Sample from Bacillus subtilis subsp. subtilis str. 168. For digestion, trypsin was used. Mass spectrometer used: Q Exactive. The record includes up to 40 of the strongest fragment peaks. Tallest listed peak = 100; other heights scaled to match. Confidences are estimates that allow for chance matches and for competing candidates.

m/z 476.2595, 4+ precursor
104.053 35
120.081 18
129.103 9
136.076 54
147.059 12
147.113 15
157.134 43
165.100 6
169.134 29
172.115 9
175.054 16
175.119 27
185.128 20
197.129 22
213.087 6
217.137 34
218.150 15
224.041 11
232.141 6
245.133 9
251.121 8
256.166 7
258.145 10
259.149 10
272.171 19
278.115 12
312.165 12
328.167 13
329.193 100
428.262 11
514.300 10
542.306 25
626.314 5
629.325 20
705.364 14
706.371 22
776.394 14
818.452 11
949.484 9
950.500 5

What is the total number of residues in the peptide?
Residue count: 18.

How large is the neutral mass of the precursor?
The value is 1901.009 Da, the product of (m/z − 1.00728) and 4.

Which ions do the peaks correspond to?
175.12 (y1) | 232.14 (y2) | 329.19 (y3) | 165.10 (y3++) | 428.26 (y4) | 542.31 (y5) | 705.36 (y6) | 818.45 (y7) | 185.13 (b2) | 256.17 (b3) | 312.17 (y3-NH3) | 626.31 (b7-H2O) | 157.13 (a2) | 169.13 (int. PV-CO) | 197.13 (int. PV) | 217.14 (int. ML-CO) | 245.13 (int. ML) | 278.12 (int. YN) | 328.17 (int. PVM) | 104.05 (imm M) | 136.08 (imm Y)

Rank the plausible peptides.
AIAAETSLPVMLYNVPGR
Assignment confidence: high, 99%

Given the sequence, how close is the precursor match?
We calculate m/z 476.2593, so the error is +0.4 ppm.

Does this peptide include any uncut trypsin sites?
None present.

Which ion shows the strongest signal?
For m/z 329.193, the assignment is y3: the last 3 residues (PGR), charge 1+.

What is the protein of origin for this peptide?
4-hydroxy-tetrahydrodipicolinate synthase (dapA, Q04796), residues 122 to 139.